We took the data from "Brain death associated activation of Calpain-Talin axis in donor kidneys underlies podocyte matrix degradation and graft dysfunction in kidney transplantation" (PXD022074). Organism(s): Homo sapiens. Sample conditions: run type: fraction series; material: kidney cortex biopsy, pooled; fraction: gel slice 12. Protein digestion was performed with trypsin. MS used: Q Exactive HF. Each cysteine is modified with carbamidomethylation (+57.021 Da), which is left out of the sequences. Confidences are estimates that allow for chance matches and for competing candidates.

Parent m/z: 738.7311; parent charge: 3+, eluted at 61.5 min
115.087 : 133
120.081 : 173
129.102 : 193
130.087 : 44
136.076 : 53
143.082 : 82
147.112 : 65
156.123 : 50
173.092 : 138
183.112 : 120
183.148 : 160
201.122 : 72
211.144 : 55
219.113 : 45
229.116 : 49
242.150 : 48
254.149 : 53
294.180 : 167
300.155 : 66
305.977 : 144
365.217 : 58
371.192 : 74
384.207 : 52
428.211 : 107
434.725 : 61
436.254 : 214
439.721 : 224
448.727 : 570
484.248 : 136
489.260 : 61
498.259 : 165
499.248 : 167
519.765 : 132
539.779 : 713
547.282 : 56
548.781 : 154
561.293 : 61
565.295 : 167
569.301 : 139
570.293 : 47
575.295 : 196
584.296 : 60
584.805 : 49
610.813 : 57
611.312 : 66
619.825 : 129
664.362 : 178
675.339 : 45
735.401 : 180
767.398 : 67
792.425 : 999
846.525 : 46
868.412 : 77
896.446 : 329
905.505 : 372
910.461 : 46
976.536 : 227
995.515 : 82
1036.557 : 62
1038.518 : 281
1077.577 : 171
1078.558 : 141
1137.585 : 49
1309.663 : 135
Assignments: 147.11 (y1 +K); 294.18 (y2 +F); 365.22 (y3 +A); 183.11 (y3²⁺); 436.25 (y4 +A); 565.30 (y5 +E); 664.36 (y6 +V); 735.40 (y7 +A); 792.43 (y8 +G); 905.51 (y9 +I); 976.54 (y10 +A); 1077.58 (y11 +T); 1036.56 (y20²⁺); 143.08 (b2 +AA); 1038.52 (b10); 519.77 (b10²⁺); 1137.59 (b11 +V); 569.30 (b11²⁺); 619.83 (b12²⁺ +T); 1309.66 (b13 +A); 129.10 (y1-H2O); 130.09 (y1-NH3); 547.28 (y5-H2O); 610.81 (b12-H2O²⁺); 611.31 (b12-NH3²⁺); 767.40 (b16-NH3²⁺); 115.09 (a2); 173.09 (int(TA)); 183.15 (int(PL-CO)); 201.12 (int(LS)); 211.14 (int(PL)); 219.11 (int(AF)); 229.12 (int(EV)); 242.15 (int(AIG)); 300.16 (int(AVE)); 371.19 (int(AVEA)); 120.08 (imm F)
Proposed peptides:
1. AAPLSRDPTEVTAIGAVEAAFK | 99%
PTMs: none | Molecular formula: C98H160N26O32 | Bonds covered: 13 of 21 | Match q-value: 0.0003 | From protein: Pyruvate kinase PKLR (PKLR, P30613) | Measured neutral mass: 2213.171 Da | Residues the ladder does not order: P3-E10